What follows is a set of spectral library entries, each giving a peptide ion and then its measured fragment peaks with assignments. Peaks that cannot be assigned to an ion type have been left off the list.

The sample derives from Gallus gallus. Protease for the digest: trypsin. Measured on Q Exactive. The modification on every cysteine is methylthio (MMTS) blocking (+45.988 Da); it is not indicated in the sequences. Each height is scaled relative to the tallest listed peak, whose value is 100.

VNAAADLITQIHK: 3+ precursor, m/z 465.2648
- 110.072 : 100% = immonium H
- 147.113 : 92% = y1
- 214.119 : 59% = b2
- 266.161 : 42% = y2-H2O
- 284.171 : 91% = y2
- 626.362 : 87% = y5
- 739.445 : 49% = y6
- 852.528 : 23% = y7
- 967.559 : 32% = y8
- 1038.585 : 19% = y9
Conf.: 0.99

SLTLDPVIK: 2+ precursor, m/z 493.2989
- 147.113 : 14% = y1
- 173.129 : 100% = a2
- 197.129 : 15% = int PV
- 201.123 : 21% = b2
- 215.139 : 9% = int LT
- 260.197 : 16% = y2
- 284.161 : 5% = b3-H2O
- 302.172 : 3% = b3
- 310.213 : 7% = int PVI
- 312.156 : 9% = int DPV
- 330.166 : 5% = int TLD
- 397.245 : 2% = b4-H2O
- 425.239 : 5% = int LDPV
- 427.221 : 4% = int TLDP
- 456.319 : 45% = y4
- 512.271 : 5% = b5-H2O
- 571.345 : 12% = y5
- 684.431 : 7% = y6
- 785.477 : 25% = y7
Conf.: 0.99